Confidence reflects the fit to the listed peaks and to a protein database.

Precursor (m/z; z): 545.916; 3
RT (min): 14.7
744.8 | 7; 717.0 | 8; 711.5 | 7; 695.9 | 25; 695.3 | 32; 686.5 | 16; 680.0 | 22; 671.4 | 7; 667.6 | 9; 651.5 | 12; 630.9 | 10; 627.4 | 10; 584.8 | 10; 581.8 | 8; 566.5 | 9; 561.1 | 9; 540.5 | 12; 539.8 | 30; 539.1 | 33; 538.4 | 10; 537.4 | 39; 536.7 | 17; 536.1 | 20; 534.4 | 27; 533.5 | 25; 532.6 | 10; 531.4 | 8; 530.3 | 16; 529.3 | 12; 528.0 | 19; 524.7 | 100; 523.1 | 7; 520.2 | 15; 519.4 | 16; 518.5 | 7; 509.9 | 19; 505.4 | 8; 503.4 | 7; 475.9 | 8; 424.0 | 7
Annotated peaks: 519.4 is y5+; 566.5 is y11++; 630.9 is y12++; 695.3 is y13++; 744.8 is y14++; 424.0 is b7++
Peptide: M(+15.99)VEEGHFAAEDVASK [confident]
Modified residues: oxidation on M1
Calculated mass: 1634.7246 Da
Intensity explained: 12%
From protein: Spectrin alpha, erythrocytic 1 (SPTA1, F6ZK25)
Protein positions: 850-864
Protein's organism: Equus caballus
Neutral mass: 1634.726 Da

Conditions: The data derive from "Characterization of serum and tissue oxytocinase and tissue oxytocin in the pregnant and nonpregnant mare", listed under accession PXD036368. The sample under study is from Equus caballus. Proteins were cut into peptides with trypsin. Run on Orbitrap Fusion. Fragment masses are of low resolution, good to about 0.5 m/z.